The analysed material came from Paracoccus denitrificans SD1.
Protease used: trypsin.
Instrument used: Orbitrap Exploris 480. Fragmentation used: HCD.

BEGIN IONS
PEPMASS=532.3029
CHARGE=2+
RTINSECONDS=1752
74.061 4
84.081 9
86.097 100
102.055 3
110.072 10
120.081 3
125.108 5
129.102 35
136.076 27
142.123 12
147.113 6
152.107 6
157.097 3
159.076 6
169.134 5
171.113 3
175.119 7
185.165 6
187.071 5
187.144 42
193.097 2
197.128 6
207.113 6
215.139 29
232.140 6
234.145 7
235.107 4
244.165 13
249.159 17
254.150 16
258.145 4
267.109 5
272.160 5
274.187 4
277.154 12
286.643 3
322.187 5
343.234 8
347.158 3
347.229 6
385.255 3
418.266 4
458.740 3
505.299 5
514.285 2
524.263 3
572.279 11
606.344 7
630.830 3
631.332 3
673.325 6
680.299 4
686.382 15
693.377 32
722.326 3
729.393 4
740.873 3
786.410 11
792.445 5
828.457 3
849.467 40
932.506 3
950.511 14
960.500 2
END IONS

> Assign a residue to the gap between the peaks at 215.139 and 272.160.
Here the gap is 57.021, a match for glycine (G) with its residue mass of 57.021.

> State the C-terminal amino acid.
The residue is lysine (K).

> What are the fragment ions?
imm(T) 74.061
imm(K-NH3) 84.081
imm(L/I) 86.097
y1-H2O 129.102
y1 147.113
int(GV) 157.097
int(TG) 159.076
a2 187.144
b2-H2O 197.128
b2 215.139
y2 234.145
a3 244.165
b3-H2O 254.150
int(TGV) 258.145
b3 272.160
int(STSA) 347.158
y3 347.229
y4 418.266
y5 505.299
y6 606.344
y7 693.377
y8 792.445
y9 849.467
y10-H2O 932.506
y10 950.511

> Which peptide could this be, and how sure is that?
LTGVSTSALSK
Reliability: 99%

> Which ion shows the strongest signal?
The peak at m/z 86.097 belongs to imm(L/I), i.e. the immonium ion of leucine or isoleucine.

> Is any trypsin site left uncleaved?
The peptide contains none.